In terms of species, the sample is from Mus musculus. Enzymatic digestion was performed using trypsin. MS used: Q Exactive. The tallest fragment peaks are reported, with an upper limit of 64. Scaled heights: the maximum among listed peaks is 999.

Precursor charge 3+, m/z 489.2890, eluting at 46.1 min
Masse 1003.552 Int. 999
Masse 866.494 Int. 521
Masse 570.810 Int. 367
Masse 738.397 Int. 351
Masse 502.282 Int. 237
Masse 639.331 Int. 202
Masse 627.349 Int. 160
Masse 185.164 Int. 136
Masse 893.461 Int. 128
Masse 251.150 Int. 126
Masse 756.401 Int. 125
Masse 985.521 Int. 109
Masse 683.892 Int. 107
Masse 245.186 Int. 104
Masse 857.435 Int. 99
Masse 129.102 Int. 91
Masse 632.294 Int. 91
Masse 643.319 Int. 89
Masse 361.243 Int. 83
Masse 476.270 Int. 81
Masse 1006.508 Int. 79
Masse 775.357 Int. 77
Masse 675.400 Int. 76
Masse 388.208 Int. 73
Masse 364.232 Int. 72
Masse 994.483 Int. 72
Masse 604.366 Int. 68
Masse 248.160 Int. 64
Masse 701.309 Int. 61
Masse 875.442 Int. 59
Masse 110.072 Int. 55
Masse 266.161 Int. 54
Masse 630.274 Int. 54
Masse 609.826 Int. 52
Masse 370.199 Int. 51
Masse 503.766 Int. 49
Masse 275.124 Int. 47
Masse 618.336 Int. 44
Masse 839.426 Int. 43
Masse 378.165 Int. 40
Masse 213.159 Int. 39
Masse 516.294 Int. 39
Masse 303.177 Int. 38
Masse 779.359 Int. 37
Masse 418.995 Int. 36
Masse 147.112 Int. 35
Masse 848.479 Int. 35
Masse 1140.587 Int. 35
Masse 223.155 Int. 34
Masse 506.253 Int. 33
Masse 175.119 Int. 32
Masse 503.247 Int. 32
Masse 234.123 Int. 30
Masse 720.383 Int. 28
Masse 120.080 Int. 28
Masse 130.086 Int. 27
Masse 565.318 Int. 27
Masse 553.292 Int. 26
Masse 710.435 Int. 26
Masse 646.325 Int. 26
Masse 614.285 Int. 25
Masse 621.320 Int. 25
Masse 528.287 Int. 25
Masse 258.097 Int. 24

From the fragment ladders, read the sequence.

The neutral mass of the precursor (m/z 489.2890, 3+) is 1464.845 Da.

Here is the y series, read from the C-terminus and starting from water plus a proton (19.018):
y1 147.112: +128.094 = K
y2 248.160: +101.048 = T
y3 361.243: +113.083 = L/I
y4 476.270: +115.027 = D
y5 639.331: +163.061 = Y
y6 738.397: +99.066 = V
y7 866.494: +128.097 = K
y8 1003.552: +137.058 = H
From the final y ion to the full peptide (MH+): 462.30 = a gap, not read here

Putting the steps together: {462.30}HKVYDLTK. This is not a full sequence. Read L as L or I.

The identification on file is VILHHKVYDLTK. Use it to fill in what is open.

462.30 Da is VILH, whose residues add up to 462.295.
The peptide's calculated mass is 1464.845 Da.

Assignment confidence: 99%
What each peak is: y1+ = 147.11; y2+ = 248.16; y3+ = 361.24; y4+ = 476.27; y5+ = 639.33; y6+ = 738.40; y7+ = 866.49; y8+ = 1003.55; y8++ = 502.28; y9++ = 570.81; y10++ = 627.35; y11++ = 683.89; b2+ = 213.16; y1-H2O+ = 129.10; y1-NH3+ = 130.09; y5-H2O+ = 621.32; y6-H2O+ = 720.38; y7-H2O+ = 848.48; b6-H2O+ = 710.44; a2+ = 185.16; int(LH-CO) = 223.16; int(LH) = 251.15; int(HK) = 266.16; int(HH) = 275.12; int(ILH) = 364.23; int(VYD) = 378.17; int(LHH) = 388.21; int(HKVY) = 528.29; imm H = 110.07